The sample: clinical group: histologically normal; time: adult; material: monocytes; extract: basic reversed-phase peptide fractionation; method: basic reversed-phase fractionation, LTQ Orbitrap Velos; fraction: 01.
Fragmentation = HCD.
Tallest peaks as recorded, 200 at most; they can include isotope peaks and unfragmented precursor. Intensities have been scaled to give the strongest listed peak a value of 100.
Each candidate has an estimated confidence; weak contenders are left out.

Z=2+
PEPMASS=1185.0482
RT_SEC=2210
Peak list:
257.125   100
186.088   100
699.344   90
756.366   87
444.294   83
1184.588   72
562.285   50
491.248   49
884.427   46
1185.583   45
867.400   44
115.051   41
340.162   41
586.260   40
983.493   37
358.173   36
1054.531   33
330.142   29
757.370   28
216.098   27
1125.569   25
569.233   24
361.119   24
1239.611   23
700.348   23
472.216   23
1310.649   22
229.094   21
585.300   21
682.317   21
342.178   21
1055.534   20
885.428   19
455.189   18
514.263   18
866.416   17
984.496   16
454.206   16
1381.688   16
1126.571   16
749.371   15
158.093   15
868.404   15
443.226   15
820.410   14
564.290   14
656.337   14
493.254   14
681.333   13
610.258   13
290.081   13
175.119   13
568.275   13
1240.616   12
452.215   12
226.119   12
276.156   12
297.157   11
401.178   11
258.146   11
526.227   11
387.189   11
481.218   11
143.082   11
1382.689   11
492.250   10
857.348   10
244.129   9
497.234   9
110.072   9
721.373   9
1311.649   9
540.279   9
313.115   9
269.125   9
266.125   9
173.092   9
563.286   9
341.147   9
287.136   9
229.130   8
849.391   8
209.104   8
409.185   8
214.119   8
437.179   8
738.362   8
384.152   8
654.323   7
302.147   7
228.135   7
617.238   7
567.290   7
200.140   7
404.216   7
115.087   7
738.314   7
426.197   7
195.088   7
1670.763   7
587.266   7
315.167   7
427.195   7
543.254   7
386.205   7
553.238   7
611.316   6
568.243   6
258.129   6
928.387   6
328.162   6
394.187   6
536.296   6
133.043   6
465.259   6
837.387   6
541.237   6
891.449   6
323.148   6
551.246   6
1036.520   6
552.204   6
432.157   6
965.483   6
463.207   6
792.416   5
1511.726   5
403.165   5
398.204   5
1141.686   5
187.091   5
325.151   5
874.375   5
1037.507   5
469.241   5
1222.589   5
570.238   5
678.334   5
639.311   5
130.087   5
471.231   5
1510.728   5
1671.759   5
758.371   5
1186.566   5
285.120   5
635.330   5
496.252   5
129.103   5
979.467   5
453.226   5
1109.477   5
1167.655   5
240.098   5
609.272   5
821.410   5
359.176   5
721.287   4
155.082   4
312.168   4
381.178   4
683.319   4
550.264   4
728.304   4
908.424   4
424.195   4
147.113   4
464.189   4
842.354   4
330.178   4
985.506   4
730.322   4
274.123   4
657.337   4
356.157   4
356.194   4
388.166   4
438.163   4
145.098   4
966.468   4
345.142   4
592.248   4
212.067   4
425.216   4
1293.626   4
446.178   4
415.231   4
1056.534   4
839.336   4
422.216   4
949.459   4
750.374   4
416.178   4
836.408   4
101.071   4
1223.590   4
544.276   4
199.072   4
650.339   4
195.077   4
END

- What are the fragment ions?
  147.113  y1
276.156  y2
404.216  y3
491.248  y4
562.285  y5
756.366  y7
884.427  y8
983.493  y9
1054.531  y10
1125.569  y11
1239.611  y12
1310.649  y13
1381.688  y14
1510.728  y15
115.051  b1
186.088  b2
257.125  b3
358.173  b4
472.216  b5
586.260  b6
699.344  b7
1670.763  b17
129.103  y1-H2O
130.087  y1-NH3
258.146  y2-H2O
386.205  y3-H2O
387.189  y3-NH3
544.276  y5-H2O
738.362  y7-H2O
866.416  y8-H2O
867.400  y8-NH3
965.483  y9-H2O
966.468  y9-NH3
1036.520  y10-H2O
1037.507  y10-NH3
1222.589  y12-NH3
1293.626  y13-NH3
340.162  b4-H2O
454.206  b5-H2O
455.189  b5-NH3
568.243  b6-H2O
569.233  b6-NH3
681.333  b7-H2O
682.317  b7-NH3
842.354  b8-NH3
158.093  a2
229.130  a3
330.178  a4
115.087  AA-CO internal
143.082  AA internal
145.098  AT-CO internal
155.082  AT-H2O internal
173.092  AT internal
195.088  GH internal
200.140  NL-CO internal
209.104  HA internal
216.098  TN internal
226.119  AAT-H2O internal
228.135  NL internal
229.094  NN internal
244.129  AAT internal
266.125  GHA internal
269.125  ATN-H2O internal
274.123  LC[Carbamidomethyl] internal
287.136  ATN internal
290.081  C[Carbamidomethyl]E internal
323.148  QGH internal
328.162  AANA internal
330.142  TNN internal
342.178  NNL internal
345.142  SQE internal
356.194  NAAV internal
361.119  C[Carbamidomethyl]EA internal
388.166  NLC[Carbamidomethyl] internal
394.187  QGHA internal
401.178  ATNN internal
403.165  LC[Carbamidomethyl]E internal
416.178  ASQE internal
422.216  VQGH internal
424.195  HASQ internal
432.157  C[Carbamidomethyl]EAA internal
443.226  TNNL internal
101.071  imm Q
110.072  imm H
133.043  imm C(cam)
187.091  b2 iso1
258.129  b3 iso1
359.176  b4 iso1
492.250  y4 iso1
563.286  y5 iso1
570.238  b6-NH3 iso1
587.266  b6 iso1
683.319  b7-NH3 iso1
700.348  b7 iso1
757.370  y7 iso1
758.371  y7 iso2
868.404  y8-NH3 iso1
885.428  y8 iso1
984.496  y9 iso1
985.506  y9 iso2
1055.534  y10 iso1
1056.534  y10 iso2
1126.571  y11 iso1
1223.590  y12-NH3 iso1
1240.616  y12 iso1
1311.649  y13 iso1
1382.689  y14 iso1
1511.726  y15 iso1
1671.759  b17 iso1

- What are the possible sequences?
  [Carbamyl]-AAATNNLC[Carbamidomethyl]EAANAAVQGHASQEK [99%]

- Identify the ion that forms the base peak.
  The annotation at m/z 257.125 is b3, which stands for the first 3 residues (AAA), charge 1+.